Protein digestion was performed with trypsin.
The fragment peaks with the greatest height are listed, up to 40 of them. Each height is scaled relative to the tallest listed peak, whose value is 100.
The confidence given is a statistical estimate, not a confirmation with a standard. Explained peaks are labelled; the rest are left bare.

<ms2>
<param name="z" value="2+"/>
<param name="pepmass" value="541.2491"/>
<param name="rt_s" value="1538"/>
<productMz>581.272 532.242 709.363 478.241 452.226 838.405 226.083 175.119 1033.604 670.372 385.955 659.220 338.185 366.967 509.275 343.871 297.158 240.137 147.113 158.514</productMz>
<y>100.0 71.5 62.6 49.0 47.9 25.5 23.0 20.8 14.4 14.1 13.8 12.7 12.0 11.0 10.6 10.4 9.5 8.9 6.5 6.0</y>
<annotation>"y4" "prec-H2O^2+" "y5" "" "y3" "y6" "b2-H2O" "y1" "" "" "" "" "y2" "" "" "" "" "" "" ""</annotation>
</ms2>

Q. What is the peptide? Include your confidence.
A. ENEKENYR
Probability correct: 0.99

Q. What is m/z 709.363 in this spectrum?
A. The peak at m/z 709.363 is the ion y5, which here means the last 5 residues (KENYR), charge 1+.

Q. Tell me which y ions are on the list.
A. y1, y2, y3, y4, y5 and y6.

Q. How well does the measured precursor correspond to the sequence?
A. The error is 0.0 ppm relative to the theoretical m/z of 541.2491.

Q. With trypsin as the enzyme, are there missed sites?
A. Missed sites: 1, after K4.